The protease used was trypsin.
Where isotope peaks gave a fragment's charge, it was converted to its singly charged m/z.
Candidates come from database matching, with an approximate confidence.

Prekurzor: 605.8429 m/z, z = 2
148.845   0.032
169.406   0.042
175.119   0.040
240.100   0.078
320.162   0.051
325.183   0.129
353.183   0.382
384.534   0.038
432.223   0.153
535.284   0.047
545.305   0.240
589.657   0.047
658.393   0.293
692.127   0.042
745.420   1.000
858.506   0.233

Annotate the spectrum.
175.12,y1
432.22,y3
545.31,y4
658.39,y5
745.42,y6
858.51,y7
240.10,b2
353.18,b3
535.28,b5-H2O
325.18,a3

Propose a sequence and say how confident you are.
[Gln->pyro-Glu]-QQILSILQER
Chance of being right: 0.99
Other candidates: none close

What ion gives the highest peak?
The ion at m/z 745.420 is y6, corresponding to the last 6 residues (SILQER), charge 1+.